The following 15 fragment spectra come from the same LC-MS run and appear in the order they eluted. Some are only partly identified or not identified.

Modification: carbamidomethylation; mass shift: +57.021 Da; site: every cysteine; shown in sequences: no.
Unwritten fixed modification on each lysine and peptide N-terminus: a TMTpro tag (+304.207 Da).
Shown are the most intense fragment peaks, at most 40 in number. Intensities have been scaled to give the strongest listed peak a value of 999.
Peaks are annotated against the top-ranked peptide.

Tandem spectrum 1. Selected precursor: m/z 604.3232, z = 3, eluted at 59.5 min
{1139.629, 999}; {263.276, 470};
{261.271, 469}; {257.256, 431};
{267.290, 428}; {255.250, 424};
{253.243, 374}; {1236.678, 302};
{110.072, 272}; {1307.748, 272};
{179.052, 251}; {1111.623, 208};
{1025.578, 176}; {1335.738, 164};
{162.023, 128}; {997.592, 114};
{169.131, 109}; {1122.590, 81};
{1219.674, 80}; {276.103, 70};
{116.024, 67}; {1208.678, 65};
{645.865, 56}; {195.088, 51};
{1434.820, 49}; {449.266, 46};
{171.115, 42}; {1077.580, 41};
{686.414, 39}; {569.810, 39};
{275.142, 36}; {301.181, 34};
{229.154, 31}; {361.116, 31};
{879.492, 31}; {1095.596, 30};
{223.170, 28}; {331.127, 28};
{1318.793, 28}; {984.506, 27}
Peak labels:
110.07 → imm. H
179.05 → y1
276.10 → y2
449.27 → b5^2
686.41 → b3-17
997.59 → a6
1025.58 → b6
1122.59 → b7-17
1139.63 → b7
1208.68 → a8
1219.67 → b8-17
1236.68 → b8
1307.75 → a9
1335.74 → b9
1434.82 → b10
Proposed peptide: RELHGQNPVVTPC, probability 99%
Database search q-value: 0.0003 | Cleavage: one end was not made by the enzyme | Order taken from the database: R1-G5

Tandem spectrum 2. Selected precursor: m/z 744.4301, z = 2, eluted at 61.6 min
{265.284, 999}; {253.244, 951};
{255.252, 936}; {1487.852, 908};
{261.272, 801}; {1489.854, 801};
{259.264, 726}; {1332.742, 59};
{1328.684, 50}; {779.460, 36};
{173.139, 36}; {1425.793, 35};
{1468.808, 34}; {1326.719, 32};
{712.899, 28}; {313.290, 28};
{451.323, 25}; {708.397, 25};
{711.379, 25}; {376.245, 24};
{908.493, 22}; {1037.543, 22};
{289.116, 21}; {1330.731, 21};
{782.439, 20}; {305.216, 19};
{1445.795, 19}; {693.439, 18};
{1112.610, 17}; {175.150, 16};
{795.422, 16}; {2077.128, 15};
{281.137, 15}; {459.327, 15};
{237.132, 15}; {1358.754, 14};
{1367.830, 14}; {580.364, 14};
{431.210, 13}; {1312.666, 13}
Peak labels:
305.22 → intact tag
376.25 → b1
451.32 → y1
580.36 → y2
693.44 → y3
708.40 → b5
795.42 → b6
908.49 → b7
1037.54 → b8
1112.61 → y8
1487.85 → parent
Proposed peptide: AASSSSLEK, probability 65%

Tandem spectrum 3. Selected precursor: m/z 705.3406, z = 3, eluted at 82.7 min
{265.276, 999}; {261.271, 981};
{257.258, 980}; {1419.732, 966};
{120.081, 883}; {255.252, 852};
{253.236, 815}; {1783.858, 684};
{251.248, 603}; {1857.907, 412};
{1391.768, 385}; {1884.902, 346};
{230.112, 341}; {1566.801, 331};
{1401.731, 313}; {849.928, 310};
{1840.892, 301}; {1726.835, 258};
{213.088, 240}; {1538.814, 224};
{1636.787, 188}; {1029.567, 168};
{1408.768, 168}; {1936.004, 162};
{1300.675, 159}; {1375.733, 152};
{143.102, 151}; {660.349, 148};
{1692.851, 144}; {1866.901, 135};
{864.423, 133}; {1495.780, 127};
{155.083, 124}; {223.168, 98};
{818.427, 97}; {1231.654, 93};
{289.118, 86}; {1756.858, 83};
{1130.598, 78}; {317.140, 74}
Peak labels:
120.08 → imm. F
213.09 → y2-17
230.11 → y2
1029.57 → b7
1130.60 → b8
1231.65 → b9
1300.68 → b10-18
1401.73 → b11-18
1419.73 → b11
1538.81 → a12
1566.80 → b12
1726.84 → b13
1783.86 → b14
1866.90 → b15-18
1884.90 → b15
Proposed peptide: EGLRPGDTTSTFCGTPN, probability 99%
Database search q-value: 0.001 | Cleavage: one end was not made by the enzyme | Order taken from the database: E1-D7, S10-T11, P16-N17

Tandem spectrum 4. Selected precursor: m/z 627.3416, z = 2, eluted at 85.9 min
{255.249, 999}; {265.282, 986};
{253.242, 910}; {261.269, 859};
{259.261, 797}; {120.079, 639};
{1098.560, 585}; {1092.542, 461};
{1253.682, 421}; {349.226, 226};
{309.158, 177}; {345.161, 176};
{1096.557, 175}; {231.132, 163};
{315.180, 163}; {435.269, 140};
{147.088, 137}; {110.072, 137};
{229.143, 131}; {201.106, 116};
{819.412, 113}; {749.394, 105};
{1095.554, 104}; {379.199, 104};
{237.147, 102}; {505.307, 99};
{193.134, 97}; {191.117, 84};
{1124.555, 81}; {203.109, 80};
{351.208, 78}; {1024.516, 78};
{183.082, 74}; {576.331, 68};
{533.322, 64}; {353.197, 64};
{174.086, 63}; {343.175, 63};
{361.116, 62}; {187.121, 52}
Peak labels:
120.08 → imm. F
435.27 → y3
576.33 → b3
749.39 → y6
819.41 → b5
1253.68 → parent
Proposed peptide: AEAQDLFR, probability 30%

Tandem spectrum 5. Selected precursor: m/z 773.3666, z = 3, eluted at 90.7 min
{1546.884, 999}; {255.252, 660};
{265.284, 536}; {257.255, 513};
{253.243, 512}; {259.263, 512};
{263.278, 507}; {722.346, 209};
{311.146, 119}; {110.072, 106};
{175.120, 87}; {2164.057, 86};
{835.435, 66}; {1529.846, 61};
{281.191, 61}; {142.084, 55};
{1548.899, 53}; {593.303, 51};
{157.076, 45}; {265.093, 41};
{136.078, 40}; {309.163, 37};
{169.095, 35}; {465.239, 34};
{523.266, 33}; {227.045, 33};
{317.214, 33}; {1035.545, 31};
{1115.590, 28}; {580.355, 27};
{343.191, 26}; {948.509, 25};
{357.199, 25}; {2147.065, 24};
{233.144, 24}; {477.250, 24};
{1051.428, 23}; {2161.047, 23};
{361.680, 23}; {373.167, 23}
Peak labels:
110.07 → imm. H
465.24 → b1
523.27 → y5
593.30 → b2
722.35 → b3
835.44 → b4
948.51 → b5
1035.55 → b6
1051.43 → y10-18
Proposed peptide: CQEILSVDCSANNPAQAH, probability 90%
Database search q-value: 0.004 | Cleavage: one end was not made by the enzyme | Order taken from the database: V7-N13, P14-H18

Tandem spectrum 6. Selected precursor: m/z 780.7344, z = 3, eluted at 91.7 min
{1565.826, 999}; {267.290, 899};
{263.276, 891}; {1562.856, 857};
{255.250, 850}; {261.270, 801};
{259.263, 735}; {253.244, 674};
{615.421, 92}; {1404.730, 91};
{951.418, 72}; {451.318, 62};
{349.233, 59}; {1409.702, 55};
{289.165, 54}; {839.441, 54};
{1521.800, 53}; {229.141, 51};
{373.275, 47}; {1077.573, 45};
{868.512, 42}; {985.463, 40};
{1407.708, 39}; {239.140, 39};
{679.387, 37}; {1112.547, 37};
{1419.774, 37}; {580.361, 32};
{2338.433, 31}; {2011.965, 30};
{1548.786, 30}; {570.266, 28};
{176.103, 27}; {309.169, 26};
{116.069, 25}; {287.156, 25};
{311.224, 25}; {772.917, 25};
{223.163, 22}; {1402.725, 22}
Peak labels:
451.32 → y1
580.36 → y2
985.46 → b5
Proposed peptide: FEQEM[Oxidation]ATAASSSSLEK, probability 45%

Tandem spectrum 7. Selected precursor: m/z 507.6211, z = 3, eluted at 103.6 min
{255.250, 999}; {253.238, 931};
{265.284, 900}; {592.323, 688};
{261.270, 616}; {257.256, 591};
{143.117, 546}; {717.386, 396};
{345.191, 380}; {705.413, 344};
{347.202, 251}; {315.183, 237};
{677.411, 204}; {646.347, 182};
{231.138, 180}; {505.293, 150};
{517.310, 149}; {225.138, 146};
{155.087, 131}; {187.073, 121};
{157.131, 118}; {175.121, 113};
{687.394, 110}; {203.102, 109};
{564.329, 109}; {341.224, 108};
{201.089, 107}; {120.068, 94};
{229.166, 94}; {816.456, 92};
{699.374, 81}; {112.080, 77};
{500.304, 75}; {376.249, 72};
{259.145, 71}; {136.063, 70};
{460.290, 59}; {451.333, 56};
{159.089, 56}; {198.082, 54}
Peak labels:
175.12 → y1
259.15 → y2-17
347.20 → y3
376.25 → b1
460.29 → y4
505.29 → b2
517.31 → y5
564.33 → a3
592.32 → b3
646.35 → y6
677.41 → a4
687.39 → b4-18
699.37 → y7-18
705.41 → b4
717.39 → y7
816.46 → y8
Proposed peptide: AESLVAEGLATR, probability 90%
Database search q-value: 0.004 | Cleavage: one end was not made by the enzyme | Order taken from the database: A10-T11

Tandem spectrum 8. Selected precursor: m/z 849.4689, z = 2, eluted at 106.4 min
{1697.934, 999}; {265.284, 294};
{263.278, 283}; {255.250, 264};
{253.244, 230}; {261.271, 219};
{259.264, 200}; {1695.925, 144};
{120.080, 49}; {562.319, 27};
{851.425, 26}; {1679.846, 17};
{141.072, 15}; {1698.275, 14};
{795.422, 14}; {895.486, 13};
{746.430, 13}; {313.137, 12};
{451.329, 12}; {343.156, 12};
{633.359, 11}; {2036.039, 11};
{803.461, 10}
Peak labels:
562.32 → b3
633.36 → b4
746.43 → b5
803.46 → b6
895.49 → y4
1697.93 → parent
Proposed peptide: AADALGEEWK, probability 85%
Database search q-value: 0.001 | Cleavage: one end was not made by the enzyme | Order taken from the database: A1-D3, E7-K10

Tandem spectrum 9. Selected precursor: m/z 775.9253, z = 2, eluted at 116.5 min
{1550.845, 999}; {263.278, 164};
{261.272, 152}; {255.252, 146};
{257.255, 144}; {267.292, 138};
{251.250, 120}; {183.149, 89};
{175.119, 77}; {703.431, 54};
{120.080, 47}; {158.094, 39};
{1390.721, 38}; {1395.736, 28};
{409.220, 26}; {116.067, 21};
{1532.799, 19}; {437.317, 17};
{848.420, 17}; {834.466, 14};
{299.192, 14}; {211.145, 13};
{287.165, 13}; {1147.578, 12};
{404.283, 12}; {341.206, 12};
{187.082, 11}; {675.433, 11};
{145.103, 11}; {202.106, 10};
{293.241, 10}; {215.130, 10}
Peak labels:
120.08 → imm. F
158.09 → y1-17
175.12 → y1
404.28 → b1
409.22 → y3
675.43 → a4
703.43 → b4
848.42 → y7
1147.58 → y10
1550.85 → parent
Proposed peptide: VEGLPINDFSR, probability 70%

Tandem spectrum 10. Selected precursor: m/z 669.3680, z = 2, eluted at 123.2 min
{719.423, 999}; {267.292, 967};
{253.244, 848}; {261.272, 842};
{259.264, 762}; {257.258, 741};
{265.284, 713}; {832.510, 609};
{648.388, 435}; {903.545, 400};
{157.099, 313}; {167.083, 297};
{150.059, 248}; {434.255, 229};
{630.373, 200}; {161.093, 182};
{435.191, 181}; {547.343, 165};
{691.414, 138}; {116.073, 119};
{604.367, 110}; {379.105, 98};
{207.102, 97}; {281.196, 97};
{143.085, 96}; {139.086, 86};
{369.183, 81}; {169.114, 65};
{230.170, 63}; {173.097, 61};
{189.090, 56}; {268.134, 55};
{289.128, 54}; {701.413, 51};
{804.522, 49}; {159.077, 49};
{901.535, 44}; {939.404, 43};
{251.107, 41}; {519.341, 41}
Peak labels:
150.06 → y1
251.11 → y2
434.26 → b1
435.19 → y4
519.34 → a2
547.34 → b2
630.37 → b3-18
648.39 → b3
701.41 → b4-18
719.42 → b4
832.51 → b5
903.55 → b6
Proposed peptide: EITALAPSTM, probability 99%
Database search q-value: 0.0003 | Cleavage: one end was not made by the enzyme | Order taken from the database: P7-S8

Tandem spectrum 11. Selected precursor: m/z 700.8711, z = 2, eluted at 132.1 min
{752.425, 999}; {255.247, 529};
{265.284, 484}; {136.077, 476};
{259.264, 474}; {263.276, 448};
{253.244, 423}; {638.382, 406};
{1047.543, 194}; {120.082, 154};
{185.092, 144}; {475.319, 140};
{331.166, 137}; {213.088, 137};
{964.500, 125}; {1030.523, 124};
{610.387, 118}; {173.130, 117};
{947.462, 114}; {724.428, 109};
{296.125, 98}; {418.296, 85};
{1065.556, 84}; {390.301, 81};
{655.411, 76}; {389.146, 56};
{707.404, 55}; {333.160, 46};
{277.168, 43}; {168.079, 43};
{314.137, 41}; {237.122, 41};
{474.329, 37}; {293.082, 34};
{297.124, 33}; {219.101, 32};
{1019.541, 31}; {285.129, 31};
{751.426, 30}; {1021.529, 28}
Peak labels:
120.08 → imm. F
136.08 → imm. Y
185.09 → internal PD-28
213.09 → internal PD
237.12 → y2
390.30 → a1
418.30 → b1
475.32 → b2
610.39 → a3
638.38 → b3
724.43 → a4
752.43 → b4
947.46 → b6-17
964.50 → b6
1047.54 → b7-18
1065.56 → b7
Proposed peptide: IGYNPDTVAF, probability 99%
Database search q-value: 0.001 | Cleavage: one end was not made by the enzyme | Order taken from the database: P5-D6, A9-F10

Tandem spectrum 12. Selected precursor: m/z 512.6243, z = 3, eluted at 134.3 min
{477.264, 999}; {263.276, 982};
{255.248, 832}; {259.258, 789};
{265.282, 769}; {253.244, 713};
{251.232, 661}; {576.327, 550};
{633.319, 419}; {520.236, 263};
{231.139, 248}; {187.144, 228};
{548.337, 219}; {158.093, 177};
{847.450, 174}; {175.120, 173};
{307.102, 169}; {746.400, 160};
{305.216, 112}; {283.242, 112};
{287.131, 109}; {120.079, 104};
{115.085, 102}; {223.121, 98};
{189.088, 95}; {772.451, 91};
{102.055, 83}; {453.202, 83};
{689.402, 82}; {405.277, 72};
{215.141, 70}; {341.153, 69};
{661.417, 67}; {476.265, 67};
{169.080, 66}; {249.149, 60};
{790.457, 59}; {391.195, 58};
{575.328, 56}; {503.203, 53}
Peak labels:
102.06 → imm. E
158.09 → y1-17
175.12 → y1
287.13 → y2-17
305.22 → intact tag
391.20 → y3
477.26 → b2
503.20 → y4-17
520.24 → y4
548.34 → a3
576.33 → b3
633.32 → y5
661.42 → a4
689.40 → b4
746.40 → y6
772.45 → b5-18
790.46 → b5
847.45 → y7
Proposed peptide: GDVLTLLESER, probability 99%
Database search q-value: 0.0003 | Cleavage: one end was not made by the enzyme | Order taken from the database: G1-D2, S9-E10

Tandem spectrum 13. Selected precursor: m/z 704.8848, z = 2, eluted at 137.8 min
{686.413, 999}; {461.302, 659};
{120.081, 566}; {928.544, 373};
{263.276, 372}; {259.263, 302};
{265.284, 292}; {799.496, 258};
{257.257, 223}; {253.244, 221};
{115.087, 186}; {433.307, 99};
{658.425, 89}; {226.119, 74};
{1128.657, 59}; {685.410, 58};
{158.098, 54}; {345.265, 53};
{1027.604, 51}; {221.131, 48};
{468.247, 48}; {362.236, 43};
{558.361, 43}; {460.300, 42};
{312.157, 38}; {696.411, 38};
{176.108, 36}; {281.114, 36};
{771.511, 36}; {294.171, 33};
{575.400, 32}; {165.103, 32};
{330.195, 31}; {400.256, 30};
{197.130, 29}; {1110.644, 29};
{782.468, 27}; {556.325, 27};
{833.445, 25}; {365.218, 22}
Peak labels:
120.08 → imm. F
197.13 → internal VP
226.12 → internal PQ
281.11 → y2
362.24 → b1
433.31 → a2
461.30 → b2
468.25 → internal PQIE
558.36 → b3
686.41 → b4
782.47 → b5-17
799.50 → b5
928.54 → b6
1027.60 → b7
1110.64 → b8-18
1128.66 → b8
Proposed peptide: GVPQIEVTFD, probability 99%
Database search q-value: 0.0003 | Cleavage: one end was not made by the enzyme | Order taken from the database: F9-D10

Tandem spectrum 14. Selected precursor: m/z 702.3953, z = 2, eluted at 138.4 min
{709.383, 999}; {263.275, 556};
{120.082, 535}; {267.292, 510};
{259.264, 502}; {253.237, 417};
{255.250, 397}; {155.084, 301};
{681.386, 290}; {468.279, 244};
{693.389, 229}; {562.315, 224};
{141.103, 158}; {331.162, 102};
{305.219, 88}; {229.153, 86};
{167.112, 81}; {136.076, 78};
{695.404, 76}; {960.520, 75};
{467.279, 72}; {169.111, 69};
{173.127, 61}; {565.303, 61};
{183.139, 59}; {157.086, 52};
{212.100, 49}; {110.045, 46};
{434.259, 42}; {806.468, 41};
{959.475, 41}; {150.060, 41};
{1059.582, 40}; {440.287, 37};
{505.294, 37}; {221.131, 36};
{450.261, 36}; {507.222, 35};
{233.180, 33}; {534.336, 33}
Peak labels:
120.08 → imm. F
434.26 → b1
505.29 → b2
562.32 → b3
681.39 → a4
693.39 → parent-18^2
695.40 → y7
709.38 → b4
960.52 → b7
1059.58 → b8
Proposed peptide: EAGFPPGVVNI, probability 98%
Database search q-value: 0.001 | Cleavage: one end was not made by the enzyme | Order taken from the database: P5-G7, V9-I11

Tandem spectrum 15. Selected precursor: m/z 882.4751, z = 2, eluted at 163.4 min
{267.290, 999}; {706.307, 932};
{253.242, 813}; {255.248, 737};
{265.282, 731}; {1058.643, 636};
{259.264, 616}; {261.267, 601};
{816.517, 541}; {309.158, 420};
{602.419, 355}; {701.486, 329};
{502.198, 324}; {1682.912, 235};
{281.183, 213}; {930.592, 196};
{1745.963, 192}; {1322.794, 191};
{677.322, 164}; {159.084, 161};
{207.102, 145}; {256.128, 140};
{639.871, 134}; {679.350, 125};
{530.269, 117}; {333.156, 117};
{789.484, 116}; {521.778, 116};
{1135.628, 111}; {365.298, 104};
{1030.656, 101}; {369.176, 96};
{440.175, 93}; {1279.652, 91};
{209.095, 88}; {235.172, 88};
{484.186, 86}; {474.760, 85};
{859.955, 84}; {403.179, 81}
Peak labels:
256.13 → internal PGT
502.20 → internal PGTMD
602.42 → b3
701.49 → b4
706.31 → y7
816.52 → b5
1058.64 → b7
Proposed peptide: AILVDLEPGTMDSV, probability 70%

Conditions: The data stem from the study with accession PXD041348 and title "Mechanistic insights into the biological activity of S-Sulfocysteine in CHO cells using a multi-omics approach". The analysed material came from Cricetulus griseus. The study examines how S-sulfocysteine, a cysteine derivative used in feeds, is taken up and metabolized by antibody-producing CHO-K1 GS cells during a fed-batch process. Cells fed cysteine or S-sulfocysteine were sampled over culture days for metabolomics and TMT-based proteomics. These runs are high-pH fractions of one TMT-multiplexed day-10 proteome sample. Conditions of this sample: run type: fraction series; strain: CHO-K1 GS; material: cells; extract: tryptic peptides, high pH reversed-phase fraction; fraction: fraction 2. Cleavage enzyme: trypsin. The spectra were recorded on timsTOF Pro.